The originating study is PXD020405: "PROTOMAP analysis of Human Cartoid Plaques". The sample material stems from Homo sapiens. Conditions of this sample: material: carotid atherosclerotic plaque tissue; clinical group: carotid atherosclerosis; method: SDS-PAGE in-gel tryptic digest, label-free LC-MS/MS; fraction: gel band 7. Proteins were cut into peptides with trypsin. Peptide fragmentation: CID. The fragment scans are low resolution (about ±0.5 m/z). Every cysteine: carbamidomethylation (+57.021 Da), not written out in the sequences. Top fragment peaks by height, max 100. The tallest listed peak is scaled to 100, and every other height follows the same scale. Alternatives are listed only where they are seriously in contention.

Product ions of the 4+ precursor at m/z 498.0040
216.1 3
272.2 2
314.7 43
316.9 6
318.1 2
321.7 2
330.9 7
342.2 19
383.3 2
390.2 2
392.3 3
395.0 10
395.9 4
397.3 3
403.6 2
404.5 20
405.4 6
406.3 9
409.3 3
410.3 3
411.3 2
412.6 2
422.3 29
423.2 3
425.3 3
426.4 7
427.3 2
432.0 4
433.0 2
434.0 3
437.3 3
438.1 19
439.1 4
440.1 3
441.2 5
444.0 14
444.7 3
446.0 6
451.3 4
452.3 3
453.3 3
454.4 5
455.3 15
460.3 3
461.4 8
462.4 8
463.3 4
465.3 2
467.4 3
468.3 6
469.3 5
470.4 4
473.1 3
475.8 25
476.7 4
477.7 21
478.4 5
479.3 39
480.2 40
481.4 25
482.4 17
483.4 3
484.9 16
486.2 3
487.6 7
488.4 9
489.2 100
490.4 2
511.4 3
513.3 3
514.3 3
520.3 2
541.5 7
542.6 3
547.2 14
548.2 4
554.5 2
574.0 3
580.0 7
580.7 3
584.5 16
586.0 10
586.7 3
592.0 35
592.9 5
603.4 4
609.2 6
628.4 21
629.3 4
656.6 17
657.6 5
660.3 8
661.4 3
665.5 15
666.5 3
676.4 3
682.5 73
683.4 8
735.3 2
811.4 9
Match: SKESDIM(+15.99)TTNGVIHVVDK - 0.99
Molecular formula: C83H141N23O31S
Monoisotopic mass: 1987.9885 Da
Taxon: Homo sapiens
Order taken from the database: S1-K2, E3-D5, T8-H14, V15-K18
Peak annotations: 460.3 [y4], 592.0 [y11^2], 665.5 [y12^2], 444.0 [y12^3], 216.1 [b2], 547.2 [b5], 660.3 [b6], 404.5 [b7^2], 656.6 [y12-H2O^2], 548.2 [b5 iso1], 661.4 [b6 iso1]